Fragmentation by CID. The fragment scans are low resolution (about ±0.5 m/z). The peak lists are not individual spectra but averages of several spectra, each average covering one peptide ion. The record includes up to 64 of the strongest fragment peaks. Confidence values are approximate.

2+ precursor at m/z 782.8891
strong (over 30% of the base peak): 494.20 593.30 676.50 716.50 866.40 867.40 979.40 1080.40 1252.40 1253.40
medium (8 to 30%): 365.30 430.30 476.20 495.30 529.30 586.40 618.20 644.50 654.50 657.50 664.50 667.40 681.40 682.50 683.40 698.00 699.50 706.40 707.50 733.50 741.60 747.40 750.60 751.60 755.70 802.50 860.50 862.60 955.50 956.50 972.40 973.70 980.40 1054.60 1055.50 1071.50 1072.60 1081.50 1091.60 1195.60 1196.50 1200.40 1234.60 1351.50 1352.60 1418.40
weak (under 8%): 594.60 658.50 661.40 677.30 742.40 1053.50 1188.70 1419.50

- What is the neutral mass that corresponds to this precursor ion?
  1563.764 Da, found by subtracting 1.00728 from the m/z and multiplying the difference by 2.

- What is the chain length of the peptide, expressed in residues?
  14 residues long.

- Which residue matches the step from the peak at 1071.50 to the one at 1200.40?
  The observed gap, 128.90, agrees with the residue mass of glutamate (E), 129.04.

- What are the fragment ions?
  494.20 is y4, 593.30 is y5, 706.40 is y6, 866.40 is y7, 979.40 is y8, 1080.40 is y9, 1195.60 is y10, 1252.40 is y11, 1351.50 is y12, 676.50 is y12++, 733.50 is y13++, 972.40 is b9, 1071.50 is b10, 1200.40 is b11, 476.20 is y4-H2O, 681.40 is b7-H2O, 955.50 is b9-NH3, 1053.50 is b10-H2O, 495.30 is y4 isotope, 707.50 is y6 isotope, 867.40 is y7 isotope, 956.50 is b9-NH3 isotope, 980.40 is y8 isotope, 1072.60 is b10 isotope, 1081.50 is y9 isotope, 1196.50 is y10 isotope, 1253.40 is y11 isotope, 1352.60 is y12 isotope

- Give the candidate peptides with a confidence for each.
  1. VNVGDTLC(+57.02)IVEAM(+15.99)K: very strong